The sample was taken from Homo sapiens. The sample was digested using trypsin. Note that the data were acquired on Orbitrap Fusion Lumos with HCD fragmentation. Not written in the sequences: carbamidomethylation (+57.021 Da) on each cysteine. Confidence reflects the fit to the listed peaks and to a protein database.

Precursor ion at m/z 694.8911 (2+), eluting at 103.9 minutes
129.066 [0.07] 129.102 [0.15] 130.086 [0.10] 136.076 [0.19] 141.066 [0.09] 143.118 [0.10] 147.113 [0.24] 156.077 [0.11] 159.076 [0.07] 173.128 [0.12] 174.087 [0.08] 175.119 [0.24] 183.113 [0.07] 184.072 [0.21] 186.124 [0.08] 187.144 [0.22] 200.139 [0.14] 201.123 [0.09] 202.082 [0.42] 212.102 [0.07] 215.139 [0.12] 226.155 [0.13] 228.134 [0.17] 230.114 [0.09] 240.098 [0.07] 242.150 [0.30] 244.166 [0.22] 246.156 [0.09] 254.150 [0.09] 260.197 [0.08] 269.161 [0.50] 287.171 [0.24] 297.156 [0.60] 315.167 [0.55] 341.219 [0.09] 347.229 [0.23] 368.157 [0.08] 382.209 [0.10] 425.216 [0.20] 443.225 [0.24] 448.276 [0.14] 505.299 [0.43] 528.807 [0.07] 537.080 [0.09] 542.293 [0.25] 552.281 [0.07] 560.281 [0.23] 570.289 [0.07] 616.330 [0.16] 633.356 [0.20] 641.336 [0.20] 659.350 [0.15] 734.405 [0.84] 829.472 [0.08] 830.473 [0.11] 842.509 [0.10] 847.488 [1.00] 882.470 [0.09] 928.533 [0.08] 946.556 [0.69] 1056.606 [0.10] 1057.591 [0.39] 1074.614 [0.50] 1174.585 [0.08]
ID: (carb)-GTIQVITQGTSLK
Estimated confidence: highly likely, 85%
Modified residues: carbamylation on the N-terminus
Chemical formula: C59H105N17O21
Theoretical neutral mass: 1387.7671 Da
Mass error: +0.4 ppm
Share of listed intensity explained: 75%
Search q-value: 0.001
Taxon: Homo sapiens
Observed mass: 1387.768 Da
Annotation:
y_1-H2O: 129.10
y_1-NH3: 130.09
internal GT-H2O: 141.07
y_1: 147.11
internal GT: 159.08
internal SL-CO: 173.13
a_2: 174.09
internal SL-H2O: 183.11
b_2-H2O: 184.07
internal TI-CO: 187.14
internal QV-CO: 200.14
internal SL: 201.12
b_2: 202.08
internal TQ-H2O: 212.10
internal TI: 215.14
internal QV: 228.13
internal TQ: 230.11
internal IQ: 242.15
y_2: 260.20
a_3: 287.17
b_3-H2O: 297.16
b_3: 315.17
internal IQV: 341.22
y_3: 347.23
b_4-H2O: 425.22
b_4: 443.23
y_4: 448.28
y_5: 505.30
y_10-H2O++: 528.81
b_5: 542.29
y_6-NH3: 616.33
y_6: 633.36
y_7: 734.41
y_8-H2O: 829.47
y_8: 847.49
y_9: 946.56
y_10-H2O: 1056.61
y_10-NH3: 1057.59
y_10: 1074.61